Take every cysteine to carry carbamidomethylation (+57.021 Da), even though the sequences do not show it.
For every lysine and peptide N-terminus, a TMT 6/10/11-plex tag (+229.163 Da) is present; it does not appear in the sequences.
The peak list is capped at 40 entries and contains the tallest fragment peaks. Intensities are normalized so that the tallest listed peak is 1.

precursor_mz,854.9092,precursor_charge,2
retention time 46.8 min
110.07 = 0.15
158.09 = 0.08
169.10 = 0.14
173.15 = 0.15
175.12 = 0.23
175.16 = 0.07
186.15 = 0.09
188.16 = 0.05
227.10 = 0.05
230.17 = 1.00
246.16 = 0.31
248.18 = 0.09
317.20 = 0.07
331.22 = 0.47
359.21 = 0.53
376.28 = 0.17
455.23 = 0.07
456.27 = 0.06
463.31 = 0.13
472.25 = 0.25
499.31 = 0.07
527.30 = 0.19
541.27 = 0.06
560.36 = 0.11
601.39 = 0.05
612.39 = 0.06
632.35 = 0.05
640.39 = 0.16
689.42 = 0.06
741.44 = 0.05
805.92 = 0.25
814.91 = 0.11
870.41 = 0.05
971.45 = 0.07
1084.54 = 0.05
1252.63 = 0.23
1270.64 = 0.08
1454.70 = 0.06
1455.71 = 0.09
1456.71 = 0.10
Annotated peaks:
230.17 → tag ion
359.21 → b1
331.22 → a1
246.16 → y2
472.25 → y4
805.92 → precursor-H3PO4 2+
1252.63 → y12-H3PO4
175.12 → y1
527.30 → b3
640.39 → b4
169.10 → int(PA)
158.09 → y1-NH3
499.31 → a3
455.23 → y4-NH3
971.45 → y9-H3PO4
541.27 → y5-H3PO4
612.39 → a4
456.27 → b2
741.44 → b5
1084.54 → y10-H3PO4
870.41 → y8-H3PO4
227.10 → int(PE)
Top hit: EPAITSQNS(ph)PEAR
Certainty: 95%
Chemical formula: C65[13C]4H115N19[15N]O28P; Theoretical neutral mass: 1707.8032 Da; Bond coverage: 8 of 12; Protein match: Transcription elongation factor A protein 1 (TCEA1, P23193); Protein positions: 92-104; Taxon: Homo sapiens

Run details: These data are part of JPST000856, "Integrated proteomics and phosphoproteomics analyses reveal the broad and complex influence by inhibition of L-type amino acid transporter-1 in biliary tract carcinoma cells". Sample organism: Homo sapiens. Proteins were cut into peptides with trypsin. Instrument of acquisition: Q Exactive.